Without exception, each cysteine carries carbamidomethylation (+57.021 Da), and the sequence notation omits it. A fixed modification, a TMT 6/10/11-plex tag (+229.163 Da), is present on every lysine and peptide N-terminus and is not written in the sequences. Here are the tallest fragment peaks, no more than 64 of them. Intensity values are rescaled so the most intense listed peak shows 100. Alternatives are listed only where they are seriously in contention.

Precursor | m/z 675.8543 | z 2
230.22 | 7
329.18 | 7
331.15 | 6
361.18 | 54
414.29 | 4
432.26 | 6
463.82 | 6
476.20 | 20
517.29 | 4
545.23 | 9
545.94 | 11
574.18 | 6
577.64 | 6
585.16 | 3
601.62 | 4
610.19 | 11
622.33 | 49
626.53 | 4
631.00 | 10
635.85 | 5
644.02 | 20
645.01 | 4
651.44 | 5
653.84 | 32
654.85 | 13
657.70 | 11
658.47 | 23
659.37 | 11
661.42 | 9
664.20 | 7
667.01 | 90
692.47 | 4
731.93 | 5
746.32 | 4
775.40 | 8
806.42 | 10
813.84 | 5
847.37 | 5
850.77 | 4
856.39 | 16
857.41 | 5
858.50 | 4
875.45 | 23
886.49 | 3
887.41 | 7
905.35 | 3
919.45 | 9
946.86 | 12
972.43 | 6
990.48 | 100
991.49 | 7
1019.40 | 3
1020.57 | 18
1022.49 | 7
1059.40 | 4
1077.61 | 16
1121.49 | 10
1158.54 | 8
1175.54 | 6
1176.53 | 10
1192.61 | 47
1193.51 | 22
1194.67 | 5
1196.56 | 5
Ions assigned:
361.18: y3+ +SVR
476.20: y4+ +D
806.42: y7+ +NSE
919.45: y8+ +I
1020.57: y9+ +T
331.15: b1+ +T
432.26: b2+ +T
545.23: b3+ +I
659.37: b4+ +N
746.32: b5+ +S
875.45: b6+ +E
990.48: b7+ +D
1077.61: b8+ +S
1176.53: b9+ +V
414.29: b2-H2O+
972.43: b7-H2O+
1059.40: b8-H2O+
1158.54: b9-H2O+
517.29: a3+
667.01: precursor-H2O++
991.49: b7+ M+1
Candidate peptides:
- TTINSEDSVR, 99%
Mods: only the fixed ones | Mass error: -3.6 ppm | Bond coverage: 9 of 9 | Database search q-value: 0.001 | Stretches of unproven order: none

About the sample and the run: The sample comes from Rattus norvegicus. The digesting enzyme was trypsin. Note that the data were acquired on Orbitrap Fusion Lumos with CID fragmentation. Fragment tolerance: 0.5 m/z.